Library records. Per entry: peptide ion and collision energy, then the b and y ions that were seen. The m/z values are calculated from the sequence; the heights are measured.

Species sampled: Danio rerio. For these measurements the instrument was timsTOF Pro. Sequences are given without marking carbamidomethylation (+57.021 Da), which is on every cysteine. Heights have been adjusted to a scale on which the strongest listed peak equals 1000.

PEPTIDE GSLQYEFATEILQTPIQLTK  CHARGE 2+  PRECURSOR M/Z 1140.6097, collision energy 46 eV
248.160 [158] "y2"
258.145 [59] "b3"
361.245 [220] "y3"
386.203 [109] "b4"
489.303 [321] "y4"
549.267 [101] "b5"
602.387 [7] "y5"
678.309 [200] "b6"
699.440 [1000] "y6"
800.488 [659] "y7"
825.378 [363] "b7"
896.415 [332] "b8"
928.546 [449] "y8"
997.463 [96] "b9"
1041.630 [543] "y9"
1126.505 [155] "b10"
1154.714 [146] "y10"
1239.589 [49] "b11"
1283.757 [31] "y11"
1352.673 [18] "b12"
1384.805 [28] "y12"
1455.842 [93] "y13"
1480.732 [6] "b13"
1581.780 [22] "b14"
1602.910 [15] "y14"

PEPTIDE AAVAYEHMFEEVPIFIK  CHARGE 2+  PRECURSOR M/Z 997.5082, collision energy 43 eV
407.265 [1000] "y3"
605.293 [791] "b6"
617.402 [954] "y5"
742.352 [907] "b7"
873.392 [233] "b8"
974.556 [582] "y8"

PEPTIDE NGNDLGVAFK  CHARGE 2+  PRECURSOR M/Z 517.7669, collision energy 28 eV
294.181 [161] "y2"
365.218 [213] "y3"
401.142 [258] "b4"
464.287 [219] "y4"
521.308 [1000] "y5"
634.392 [297] "y6"
670.315 [258] "b7"
749.419 [516] "y7"
863.462 [135] "y8"
920.484 [374] "y9"

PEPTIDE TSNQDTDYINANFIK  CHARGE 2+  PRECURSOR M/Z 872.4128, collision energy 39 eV
260.197 [377] "y2"
407.265 [304] "y3"
431.188 [493] "b4"
521.308 [145] "y4"
546.215 [855] "b5"
592.345 [362] "y5"
647.263 [449] "b6"
706.388 [377] "y6"
762.290 [1000] "b7"
819.472 [841] "y7"
1038.438 [377] "b9"
1198.610 [304] "y10"
1313.637 [130] "y11"

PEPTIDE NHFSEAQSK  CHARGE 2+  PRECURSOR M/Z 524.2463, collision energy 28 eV
234.145 [606] "y2"
252.109 [510] "b2"
362.203 [161] "y3"
399.178 [807] "b3"
433.241 [219] "y4"
486.210 [348] "b4"
562.283 [245] "y5"
615.252 [439] "b5"
649.315 [284] "y6"
686.289 [555] "b6"
796.384 [1000] "y7"
814.348 [58] "b7"
901.380 [181] "b8"
933.442 [135] "y8"

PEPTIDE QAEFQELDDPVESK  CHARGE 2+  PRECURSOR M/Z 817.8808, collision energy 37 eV
329.146 [752] "b3"
363.187 [133] "y3"
462.256 [200] "y4"
476.214 [390] "b4"
559.309 [1000] "y5"
604.273 [371] "b5"
674.336 [810] "y6"
733.315 [486] "b6"
789.362 [562] "y7"
846.399 [371] "b7"
902.447 [181] "y8"
961.426 [238] "b8"
1031.489 [238] "y9"
1076.453 [229] "b9"
1159.548 [314] "y10"
1306.616 [86] "y11"
1435.659 [105] "y12"

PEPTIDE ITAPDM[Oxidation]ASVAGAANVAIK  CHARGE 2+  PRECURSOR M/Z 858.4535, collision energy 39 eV
215.139 [28] "b2"
260.197 [37] "y2"
286.176 [47] "b3"
331.234 [380] "y3"
383.229 [46] "b4"
430.302 [95] "y4"
498.256 [39] "b5"
544.345 [52] "y5"
615.382 [185] "y6"
645.291 [85] "b6"
686.420 [83] "y7"
716.328 [122] "b7"
743.441 [463] "y8"
803.360 [64] "b8"
814.478 [1000] "y9"
902.429 [42] "b9"
913.547 [236] "y10"
973.466 [77] "b10"
1000.579 [381] "y11"
1030.487 [75] "b11"
1071.616 [268] "y12"
1101.525 [26] "b12"
1172.562 [26] "b13"
1218.651 [43] "y13"
1286.604 [15] "b14"
1333.678 [41] "y14"
1385.673 [55] "b15"
1430.731 [102] "y15"
1456.710 [26] "b16"
1501.768 [20] "y16"

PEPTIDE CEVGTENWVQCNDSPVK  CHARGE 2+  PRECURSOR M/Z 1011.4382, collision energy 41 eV
290.081 [417] "b2"
343.234 [354] "y3"
389.149 [1000] "b3"
430.266 [514] "y4"
446.170 [292] "b4"
545.293 [160] "y5"
547.218 [229] "b5"
659.336 [174] "y6"
676.261 [139] "b6"
790.304 [264] "b7"
819.367 [299] "y7"
947.425 [292] "y8"
976.383 [347] "b8"
1046.494 [486] "y9"
1075.451 [160] "b9"
1203.510 [76] "b10"
1232.573 [62] "y10"
1346.616 [257] "y11"
1363.541 [62] "b11"
1475.658 [125] "y12"

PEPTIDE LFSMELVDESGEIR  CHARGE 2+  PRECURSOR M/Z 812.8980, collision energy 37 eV
261.160 [709] "b2"
348.192 [316] "b3"
474.267 [646] "y4"
479.232 [405] "b4"
561.299 [595] "y5"
608.275 [354] "b5"
690.342 [1000] "y6"
721.359 [430] "b6"
805.369 [253] "y7"
820.427 [583] "b7"
904.437 [114] "y8"
935.454 [544] "b8"
1017.521 [443] "y9"
1146.564 [380] "y10"
1277.604 [684] "y11"
1364.636 [152] "y12"

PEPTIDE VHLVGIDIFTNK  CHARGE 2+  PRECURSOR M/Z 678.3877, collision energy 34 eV
237.135 [766] "b2"
261.156 [106] "y2"
350.219 [1000] "b3"
362.203 [567] "y3"
449.287 [92] "b4"
506.309 [142] "b5"
509.272 [475] "y4"
619.393 [333] "b6"
622.356 [411] "y5"
734.420 [411] "b7"
737.383 [220] "y6"
847.504 [411] "b8"
850.467 [142] "y7"
907.488 [454] "y8"
994.572 [284] "b9"
1006.557 [270] "y9"
1119.641 [354] "y10"
1209.663 [99] "b11"
1256.700 [213] "y11"

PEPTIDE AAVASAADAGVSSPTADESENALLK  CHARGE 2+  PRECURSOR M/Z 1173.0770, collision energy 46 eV
260.197 [433] "y2"
313.187 [1000] "b4"
373.281 [389] "y3"
400.219 [289] "b5"
444.318 [500] "y4"
471.256 [511] "b6"
542.293 [578] "b7"
558.361 [467] "y5"
657.320 [289] "b8"
687.404 [378] "y6"
728.357 [733] "b9"
774.436 [111] "y7"
785.379 [222] "b10"
884.447 [611] "b11"
903.478 [122] "y8"
971.479 [100] "b12"
1018.505 [422] "y9"
1058.511 [300] "b13"
1089.542 [622] "y10"
1155.564 [378] "b14"
1287.643 [256] "y12"
1374.675 [122] "y13"
1442.676 [333] "b17"

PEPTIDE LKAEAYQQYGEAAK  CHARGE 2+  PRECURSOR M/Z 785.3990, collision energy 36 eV
218.150 [176] "y2"
242.186 [919] "b2"
289.187 [595] "y3"
313.223 [729] "b3"
418.230 [554] "y4"
442.266 [351] "b4"
475.251 [567] "y5"
513.303 [149] "b5"
638.314 [1000] "y6"
676.366 [135] "b6"
766.373 [581] "y7"
804.425 [419] "b7"
894.432 [311] "y8"
932.484 [338] "b8"
1057.495 [149] "y9"
1095.547 [189] "b9"
1128.532 [500] "y10"
1152.568 [487] "b10"
1257.575 [432] "y11"
1328.612 [459] "y12"
1352.648 [270] "b12"
1423.685 [189] "b13"

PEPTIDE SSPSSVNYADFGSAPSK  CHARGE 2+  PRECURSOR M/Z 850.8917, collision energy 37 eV
272.124 [492] "b3"
331.198 [1000] "y3"
359.156 [476] "b4"
402.235 [651] "y4"
446.188 [1000] "b5"
489.267 [317] "y5"
545.257 [810] "b6"
546.288 [889] "y6"
659.299 [143] "b7"
693.357 [476] "y7"
808.384 [746] "y8"
822.363 [349] "b8"
879.421 [651] "y9"
1042.484 [730] "y10"
1156.527 [349] "y11"
1212.517 [175] "b12"
1255.595 [317] "y12"